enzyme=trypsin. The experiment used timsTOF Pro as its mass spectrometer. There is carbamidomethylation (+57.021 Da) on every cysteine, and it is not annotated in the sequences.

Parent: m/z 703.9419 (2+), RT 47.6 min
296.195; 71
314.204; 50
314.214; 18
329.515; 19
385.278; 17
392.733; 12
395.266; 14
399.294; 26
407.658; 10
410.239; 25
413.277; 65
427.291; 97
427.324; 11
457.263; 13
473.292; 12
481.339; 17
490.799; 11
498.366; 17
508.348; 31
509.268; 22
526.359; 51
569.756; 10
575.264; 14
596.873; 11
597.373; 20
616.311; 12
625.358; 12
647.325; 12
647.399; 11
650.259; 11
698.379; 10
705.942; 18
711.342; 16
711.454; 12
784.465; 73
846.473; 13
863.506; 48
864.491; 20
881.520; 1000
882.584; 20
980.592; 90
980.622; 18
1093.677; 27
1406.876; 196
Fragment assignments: 784.465 y(7), 392.733 y(7)²⁺, 881.520 y(8) +P, 980.592 y(9) +V, 490.799 y(9)²⁺, 1093.677 y(10) +L, 596.873 y(11)²⁺ +V, 647.399 y(12)²⁺ +T, 314.204 b(3) +LTV, 427.291 b(4) +L, 526.359 b(5) +V, 863.506 y(8)-H2O, 864.491 y(8)-NH3, 296.195 b(3)-H2O, 508.348 b(5)-H2O, 399.294 a(4), 498.366 a(5), 1406.876 p, 410.239 int(PPSK), 413.277 int(TVLV)
Rank 1: LTVLVPPSKPLSR
Posterior probability: 99%
Molecular formula: C65H115N17O17
Calculated monoisotopic mass: 1405.8657 Da
Error: +2.5 ppm
Intensity explained: 84%
Bonds covered: 6 of 12
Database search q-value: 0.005
Measured neutral mass: 1405.869 Da
Stretches of unproven order: P7-R13